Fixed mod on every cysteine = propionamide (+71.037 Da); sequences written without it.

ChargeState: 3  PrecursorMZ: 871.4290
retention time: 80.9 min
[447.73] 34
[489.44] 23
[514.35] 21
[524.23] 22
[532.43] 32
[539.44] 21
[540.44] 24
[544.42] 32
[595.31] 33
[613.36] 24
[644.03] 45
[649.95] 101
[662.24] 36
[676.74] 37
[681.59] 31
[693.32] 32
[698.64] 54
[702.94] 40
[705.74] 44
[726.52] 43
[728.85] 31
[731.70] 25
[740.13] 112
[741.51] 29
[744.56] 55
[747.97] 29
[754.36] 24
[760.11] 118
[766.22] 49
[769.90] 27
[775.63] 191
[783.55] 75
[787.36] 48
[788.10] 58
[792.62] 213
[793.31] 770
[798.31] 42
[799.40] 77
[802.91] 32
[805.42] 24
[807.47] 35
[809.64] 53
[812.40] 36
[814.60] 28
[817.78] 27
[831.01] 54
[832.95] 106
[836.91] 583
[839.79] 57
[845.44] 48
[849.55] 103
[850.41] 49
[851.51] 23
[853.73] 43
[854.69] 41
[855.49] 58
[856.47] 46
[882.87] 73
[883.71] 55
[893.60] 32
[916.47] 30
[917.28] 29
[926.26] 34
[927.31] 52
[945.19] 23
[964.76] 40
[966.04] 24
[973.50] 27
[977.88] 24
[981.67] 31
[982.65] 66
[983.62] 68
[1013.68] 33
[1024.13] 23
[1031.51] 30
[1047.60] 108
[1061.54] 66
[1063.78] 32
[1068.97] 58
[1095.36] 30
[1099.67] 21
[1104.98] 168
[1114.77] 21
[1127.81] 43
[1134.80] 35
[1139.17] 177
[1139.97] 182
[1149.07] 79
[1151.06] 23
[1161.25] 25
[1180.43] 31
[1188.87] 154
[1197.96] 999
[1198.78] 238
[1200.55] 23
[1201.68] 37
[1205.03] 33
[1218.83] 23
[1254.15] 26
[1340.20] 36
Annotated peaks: 849.55 y8 | 693.32 b7 | 792.62 b8 +V | 740.13 b15++ | 775.63 b16++ +A | 832.95 b17++ +D | 1104.98 b22++ | 1197.96 b24++ +SV | 836.91 b25+++ +I | 1139.17 b23-H2O++ | 1188.87 y24++ or b24-H2O++ | 850.41 y8 M+1
Call: HVGDLGNVTADKDGVADVSIEDSVIS
Match probability: 99%
Monoisotopic mass: 2611.2613 Da; Precursor error: +1.5 ppm; Bond coverage: 9 of 25; Source protein: Superoxide dismutase [Cu-Zn] (SOD1, P00441); Residues: 81-106; Organism: Homo sapiens; Precursor neutral mass: 2611.265 Da

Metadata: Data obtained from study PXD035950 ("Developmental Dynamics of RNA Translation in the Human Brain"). The sample material stems from Homo sapiens. Sample conditions: material: neurons. The digestion used trypsin. Spectra from LTQ Orbitrap Velos, fragmentation method CID. MS2 resolution: low (0.5 m/z tolerance).